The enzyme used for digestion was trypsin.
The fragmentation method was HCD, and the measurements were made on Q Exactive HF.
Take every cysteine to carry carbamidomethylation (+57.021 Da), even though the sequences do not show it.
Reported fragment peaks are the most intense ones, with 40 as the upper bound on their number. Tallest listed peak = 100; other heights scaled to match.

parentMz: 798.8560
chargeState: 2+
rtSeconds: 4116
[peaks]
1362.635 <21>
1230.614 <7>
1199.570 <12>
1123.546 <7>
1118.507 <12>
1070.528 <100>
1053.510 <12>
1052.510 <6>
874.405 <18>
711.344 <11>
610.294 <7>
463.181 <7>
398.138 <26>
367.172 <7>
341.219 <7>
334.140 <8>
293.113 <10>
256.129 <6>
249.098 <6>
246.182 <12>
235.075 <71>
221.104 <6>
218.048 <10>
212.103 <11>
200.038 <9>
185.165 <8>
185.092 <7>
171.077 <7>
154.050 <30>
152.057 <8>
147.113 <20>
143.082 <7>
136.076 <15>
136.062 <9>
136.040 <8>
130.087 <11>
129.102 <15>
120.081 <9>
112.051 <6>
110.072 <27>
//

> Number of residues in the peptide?
The peptide has 13 residues.

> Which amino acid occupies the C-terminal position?
The residue is arginine (R).

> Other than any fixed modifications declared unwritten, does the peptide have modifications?
Yes, this peptide has oxidation on M2.

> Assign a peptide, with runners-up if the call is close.
SM[Oxidation]YEPVYTSQYGR
Est. probability: 0.99

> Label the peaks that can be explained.
136.076 = imm Y | 171.077 = b2-CH4SO | 235.075 = b2 | 293.113 = int(YE) | 334.140 = b3-CH4SO | 398.138 = b3 | 463.181 = b4-CH4SO | 610.294 = y5 | 711.344 = y6 | 874.405 = y7 | 1052.510 = y9-H2O | 1053.510 = y9-NH3 | 1070.528 = y9 | 1199.570 = y10 | 1362.635 = y11

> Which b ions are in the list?
b2 and b3.

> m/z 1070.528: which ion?
m/z 1070.528 is labelled y9, which refers to the last 9 residues (PVYTSQYGR), charge 1+.

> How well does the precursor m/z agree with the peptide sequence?
Using the theoretical m/z of 798.8536, one obtains an error of +3.0 ppm.

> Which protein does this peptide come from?
Aggrecan core protein (CELE_T23E7.2, Q8MXJ1, Caenorhabditis elegans), residues 869 to 881.